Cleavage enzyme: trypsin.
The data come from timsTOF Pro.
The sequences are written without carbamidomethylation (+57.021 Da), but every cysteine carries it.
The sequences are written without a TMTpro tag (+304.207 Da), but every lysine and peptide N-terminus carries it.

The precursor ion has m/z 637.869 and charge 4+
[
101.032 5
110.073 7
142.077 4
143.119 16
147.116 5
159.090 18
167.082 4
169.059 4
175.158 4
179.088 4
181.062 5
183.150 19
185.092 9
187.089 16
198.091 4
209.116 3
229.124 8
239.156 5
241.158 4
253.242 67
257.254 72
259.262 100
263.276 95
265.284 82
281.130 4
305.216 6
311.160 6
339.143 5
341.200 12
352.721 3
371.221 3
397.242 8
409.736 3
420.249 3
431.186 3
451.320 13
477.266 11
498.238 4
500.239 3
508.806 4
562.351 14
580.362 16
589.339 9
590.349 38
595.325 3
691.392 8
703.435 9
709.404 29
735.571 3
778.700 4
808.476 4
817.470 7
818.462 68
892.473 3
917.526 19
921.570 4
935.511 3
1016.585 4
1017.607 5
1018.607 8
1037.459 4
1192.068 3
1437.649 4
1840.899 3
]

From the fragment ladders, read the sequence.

The 4+ precursor ion, m/z 637.869, has neutral mass 2547.447 Da.

Series: y; read from: C-terminus; start: water plus a proton (19.018):
y1 451.320: +432.302 = K(+304.21)
y2 580.362: +129.042 = E
y3 709.404: +129.042 = E
y4 808.476: +99.072 = V
y5 921.570: +113.094 = L/I
y6 1018.607: +97.037 = P
Step from the final y ion to the whole peptide (MH+): 1529.85 = an unread stretch

In the b series, reading runs from the N-terminus and begins at a proton (1.007):
b1 420.249: +419.242 = D with the terminal +304.21
b2 477.266: +57.017 = G
b3 590.349: +113.083 = L/I
b4 703.435: +113.086 = L/I
b5 818.462: +115.027 = D
b6 917.526: +99.064 = V
b7 1016.585: +99.059 = V

b 1016.585 plus y 1018.607 differs from the neutral mass plus two protons by 514.27 = an unread stretch

Putting the steps together: DGLLDVV<514.27>PLVEEK. This is not a full sequence. Leu and Ile weigh the same, so both are written L.

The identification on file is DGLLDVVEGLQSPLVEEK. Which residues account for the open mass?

514.27: EGLQS, 514.239 by calculation
Its calculated mass is 2547.429 Da, and the precursor gives 2547.447.

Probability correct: 90%
Fragment matches: 305.216: tag ion, 420.249: b1, 451.320: y1, 477.266: b2, 562.351: a3, 580.362: y2, 590.349: b3, 691.392: y3-H2O, 703.435: b4, 709.404: y3, 808.476: y4, 818.462: b5, 917.526: b6, 921.570: y5, 1016.585: b7, 1018.607: y6